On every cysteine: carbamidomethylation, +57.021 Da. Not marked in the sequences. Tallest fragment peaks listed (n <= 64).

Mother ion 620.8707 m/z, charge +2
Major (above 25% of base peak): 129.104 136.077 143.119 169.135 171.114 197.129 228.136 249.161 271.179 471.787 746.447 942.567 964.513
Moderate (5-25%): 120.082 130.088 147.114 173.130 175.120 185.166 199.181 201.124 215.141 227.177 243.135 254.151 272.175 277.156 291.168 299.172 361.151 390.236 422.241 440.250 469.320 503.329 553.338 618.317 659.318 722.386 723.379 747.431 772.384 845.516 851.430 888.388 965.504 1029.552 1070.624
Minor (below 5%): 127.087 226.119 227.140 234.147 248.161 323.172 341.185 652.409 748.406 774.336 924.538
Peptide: GIGAPVGSVIVGSK (0.99)
Theoretical neutral mass: 1239.7187 Da
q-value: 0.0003
Interpreted peaks: y1 at 147.114; y2 at 234.147; y3 at 291.168; y4 at 390.236; y8 at 746.447; y9 at 845.516; y10 at 942.567; y10 2+ at 471.787; y12 at 1070.624; b2 at 171.114; b3 at 228.136; b4 at 299.172; y1-H2O at 129.104; y1-NH3 at 130.088; a2 at 143.119; a4 at 271.179; internal-PV-CO at 169.135; internal-PV at 197.129; internal-GAP at 226.119; internal-PVG at 254.151; internal-PVGS at 341.185; internal-PVGSV at 440.250; internal-PVGSVI at 553.338

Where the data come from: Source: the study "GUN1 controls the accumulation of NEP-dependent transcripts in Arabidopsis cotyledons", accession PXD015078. The sample is from Arabidopsis thaliana. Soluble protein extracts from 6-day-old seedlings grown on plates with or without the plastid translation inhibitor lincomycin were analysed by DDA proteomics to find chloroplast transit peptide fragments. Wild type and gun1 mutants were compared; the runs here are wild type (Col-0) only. Recorded for this sample: strain: Col-0; genotype: wild type; material: seedlings (cotyledons); treatment: lincomycin; time: 6 days after sowing; extract: soluble protein fraction. For digestion, trypsin was used. Note that the instrument was Q Exactive.